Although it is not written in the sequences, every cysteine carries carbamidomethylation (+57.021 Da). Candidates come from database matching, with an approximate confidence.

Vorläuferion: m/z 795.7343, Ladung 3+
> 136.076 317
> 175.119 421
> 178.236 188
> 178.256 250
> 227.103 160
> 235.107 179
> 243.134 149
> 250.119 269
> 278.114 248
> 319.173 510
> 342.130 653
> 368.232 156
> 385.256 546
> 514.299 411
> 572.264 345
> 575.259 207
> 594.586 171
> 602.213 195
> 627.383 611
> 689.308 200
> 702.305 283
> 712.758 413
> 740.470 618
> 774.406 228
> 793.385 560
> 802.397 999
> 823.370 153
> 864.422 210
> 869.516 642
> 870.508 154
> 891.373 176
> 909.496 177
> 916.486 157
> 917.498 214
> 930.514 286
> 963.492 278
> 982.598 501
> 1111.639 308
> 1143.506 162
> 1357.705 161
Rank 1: SHHNVGGLPEDMELELIEPLR - very strong
Molecular formula: C103H165N29O34S
Calculated mass: 2384.1794 Da
Error: +0.7 ppm
Matched intensity: 60%
Cleavages seen: 12 of 20
Fragment matches:
> 136.076 317 [?]
> 175.119 421 [y1]
> 178.236 188 [?]
> 178.256 250 [?]
> 227.103 160 [internal PE]
> 235.107 179 [?]
> 243.134 149 [internal EL]
> 250.119 269 [?]
> 278.114 248 [?]
> 319.173 510 [?]
> 342.130 653 [internal PED]
> 368.232 156 [y3-NH3]
> 385.256 546 [y3]
> 514.299 411 [y4]
> 572.264 345 [b11²⁺]
> 575.259 207 [?]
> 594.586 171 [?]
> 602.213 195 [internal PEDME]
> 627.383 611 [y5]
> 689.308 200 [b7]
> 702.305 283 [b13²⁺]
> 712.758 413 [?]
> 740.470 618 [y6]
> 774.406 228 [a8]
> 793.385 560 [?]
> 802.397 999 [b8]
> 823.370 153 [b15²⁺]
> 864.422 210 [?]
> 869.516 642 [y7]
> 870.508 154 [?]
> 891.373 176 [?]
> 909.496 177 [?]
> 916.486 157 [?]
> 917.498 214 [?]
> 930.514 286 [?]
> 963.492 278 [?]
> 982.598 501 [y8]
> 1111.639 308 [y9]
> 1143.506 162 [?]
> 1357.705 161 [y11]

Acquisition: Material from Moorella thermoacetica ATCC 39073 was analysed. Sample details: strain: ATCC 39073. The enzyme used for digestion was trypsin. Data were collected with HCD fragmentation on Orbitrap Fusion Lumos.